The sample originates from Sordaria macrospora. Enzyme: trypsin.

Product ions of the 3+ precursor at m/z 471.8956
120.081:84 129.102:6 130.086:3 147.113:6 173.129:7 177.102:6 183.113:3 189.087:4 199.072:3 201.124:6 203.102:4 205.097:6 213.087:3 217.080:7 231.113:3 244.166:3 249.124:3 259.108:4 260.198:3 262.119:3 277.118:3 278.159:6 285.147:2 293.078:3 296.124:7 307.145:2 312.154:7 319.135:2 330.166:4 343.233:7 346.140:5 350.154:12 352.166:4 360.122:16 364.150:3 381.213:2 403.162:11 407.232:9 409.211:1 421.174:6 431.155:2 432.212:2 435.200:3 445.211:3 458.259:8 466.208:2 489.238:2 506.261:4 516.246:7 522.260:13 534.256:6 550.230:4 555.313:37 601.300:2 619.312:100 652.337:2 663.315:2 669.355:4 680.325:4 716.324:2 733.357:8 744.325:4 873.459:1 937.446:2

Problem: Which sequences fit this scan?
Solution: LSEFGFNPDM[+15.9949]IK
Assignment confidence: firm

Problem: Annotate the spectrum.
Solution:
147.113,y1
260.198,y2
407.232,y3
522.260,y4
619.312,y5
733.357,y6
937.446,y8
201.124,b2
330.166,b3
534.256,b5
129.102,y1-18
130.086,y1-17
343.233,y3-64
458.259,y4-64
555.313,y5-64
601.300,y5-18
669.355,y6-64
716.324,y6-17
183.113,b2-18
312.154,b3-18
516.246,b5-18
663.315,b6-18
173.129,a2
506.261,a5
177.102,int(FG-28)
189.087,int(SE-28)
199.072,int(SE-18)
205.097,int(FG)
213.087,int(PD)
217.080,int(SE)
249.124,int(EF-28)
259.108,int(EF-18)
262.119,int(FN)
277.118,int(EF)
346.140,int(SEF-18)
352.166,int(FGF)
360.122,int(PDM[+15.9949])
364.150,int(SEF)
421.174,int(SEFG)
466.208,int(FGFN)
120.081,imm. F

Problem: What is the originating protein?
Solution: Elongation factor 3 (SMACR_03040, A0A8S8ZNZ7), residues 539 to 550.

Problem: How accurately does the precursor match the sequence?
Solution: The theoretical m/z is 471.8955, which gives an error of +0.3 ppm.